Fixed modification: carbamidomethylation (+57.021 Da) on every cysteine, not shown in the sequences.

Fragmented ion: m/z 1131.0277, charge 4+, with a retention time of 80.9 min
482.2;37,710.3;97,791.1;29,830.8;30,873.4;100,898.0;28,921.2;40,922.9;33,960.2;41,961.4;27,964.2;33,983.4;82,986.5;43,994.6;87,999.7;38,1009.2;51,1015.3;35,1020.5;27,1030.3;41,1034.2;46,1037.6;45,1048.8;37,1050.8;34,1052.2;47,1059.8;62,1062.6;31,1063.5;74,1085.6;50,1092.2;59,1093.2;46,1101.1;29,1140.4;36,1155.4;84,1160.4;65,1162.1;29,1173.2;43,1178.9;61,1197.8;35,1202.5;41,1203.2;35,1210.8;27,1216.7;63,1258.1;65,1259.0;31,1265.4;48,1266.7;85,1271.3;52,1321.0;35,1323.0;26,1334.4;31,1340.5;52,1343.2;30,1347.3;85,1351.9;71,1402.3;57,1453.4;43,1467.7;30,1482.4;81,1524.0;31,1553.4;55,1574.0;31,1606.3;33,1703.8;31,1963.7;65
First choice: VSDTVVEPYNATLSVHQLVENTDETYSIDNEALYDICFR with an M+1 precursor (40%) / VSDTVVEPYNATLSVHQLVENTDETYSIDN[+0.9840]EALYDICFR (15%) / VSDTVVEPYN[+0.9840]ATLSVHQLVENTDETYSIDNEALYDICFR (10%) / VSDTVVEPYNATLSVHQLVEN[+0.9840]TDETYSIDNEALYDICFR (10%)
Observed mass: 4520.082 Da (M+1 peak)
Identified fragments for the leading candidate:
- y3, 482.2
- y5, 710.3
- y6, 873.4
- y7, 986.5
- y17(2+), 1062.6
- b17(2+), 921.2
- b24(2+), 1321.0
- b26(2+), 1453.4
- b28(2+), 1553.4
- b35(2+), 1963.7
- y22(2+) or y34(3+), 1340.5

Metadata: Species listed for the study: Mus musculus and Rattus norvegicus. Conditions of this sample: method: Orbitrap Elite, nanoLC-MS/MS, CID top-10, positive; genotype: Noelin-1/2/3 triple knockout; treatment: affinity purification with anti-GluA1-4 antibody mix. Protease used: trypsin. How were the ions fragmented? By CID. Fragments were measured at unit resolution, so match them within 0.5 m/z.